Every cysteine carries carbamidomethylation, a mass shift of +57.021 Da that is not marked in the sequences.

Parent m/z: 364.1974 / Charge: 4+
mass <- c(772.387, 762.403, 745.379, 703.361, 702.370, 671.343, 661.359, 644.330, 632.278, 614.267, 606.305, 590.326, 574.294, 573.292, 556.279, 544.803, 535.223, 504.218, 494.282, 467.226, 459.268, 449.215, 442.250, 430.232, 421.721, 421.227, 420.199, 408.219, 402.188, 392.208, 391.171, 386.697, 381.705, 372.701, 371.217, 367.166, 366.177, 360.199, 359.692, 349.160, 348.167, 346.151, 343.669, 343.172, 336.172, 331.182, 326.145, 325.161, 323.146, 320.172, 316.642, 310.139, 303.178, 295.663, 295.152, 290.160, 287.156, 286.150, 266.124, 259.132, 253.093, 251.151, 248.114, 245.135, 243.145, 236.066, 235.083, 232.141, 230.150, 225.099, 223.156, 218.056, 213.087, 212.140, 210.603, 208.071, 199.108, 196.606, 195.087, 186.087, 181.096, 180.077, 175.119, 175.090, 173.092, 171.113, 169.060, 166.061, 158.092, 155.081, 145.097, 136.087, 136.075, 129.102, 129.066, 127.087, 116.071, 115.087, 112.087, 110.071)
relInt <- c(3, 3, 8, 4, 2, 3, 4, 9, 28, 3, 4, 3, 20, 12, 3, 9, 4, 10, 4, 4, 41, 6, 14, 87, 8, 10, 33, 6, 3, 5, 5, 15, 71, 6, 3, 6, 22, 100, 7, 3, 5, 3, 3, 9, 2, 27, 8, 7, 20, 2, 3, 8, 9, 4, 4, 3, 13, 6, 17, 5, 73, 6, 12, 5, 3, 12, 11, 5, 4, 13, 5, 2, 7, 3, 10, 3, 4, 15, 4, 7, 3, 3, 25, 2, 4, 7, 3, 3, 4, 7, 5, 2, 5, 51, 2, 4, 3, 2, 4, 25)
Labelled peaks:
* 175.119 = y(1)
* 232.141 = y(2)
* 295.663 = y(5)++
* 661.359 = y(6)
* 331.182 = y(6)++
* 762.403 = y(7)
* 381.705 = y(7)++
* 430.232 = y(8)++
* 287.156 = y(8)+++
* 494.282 = y(9)++
* 544.803 = y(10)++
* 253.093 = b(2)
* 366.177 = b(3)
* 467.226 = b(4)
* 408.219 = b(11)+++
* 158.092 = y(1)-NH3
* 371.217 = y(3)-NH3
* 442.250 = y(4)-NH3
* 573.292 = y(5)-NH3
* 644.330 = y(6)-NH3
* 745.379 = y(7)-NH3
* 372.701 = y(7)-H2O++
* 421.227 = y(8)-H2O++
* 421.721 = y(8)-NH3++
* 235.083 = b(2)-H2O
* 348.167 = b(3)-H2O
* 449.215 = b(4)-H2O
* 225.099 = a(2)
* 359.692 = precursor-H2O++++
* 145.097 = int TA-CO
* 155.081 = int TA-H2O
* 171.113 = int PT-CO
* 173.092 = int TA
* 181.096 = int PT-H2O
* 199.108 = int PT
* 212.140 = int TK-H2O
* 223.156 = int HI-CO
* 230.150 = int TK
* 251.151 = int HI
* 110.071 = immonium H
* 112.087 = immonium R-NH3
What it could be:
1) DHITKPTAMARGR	confident, 99%
Modified residues: none
Calculated mass: 1452.7620 Da
Explained intensity: 49%
Observed mass: 1452.760 Da

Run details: The fragmentation method was HCD. These are synthetic peptides, not a digest.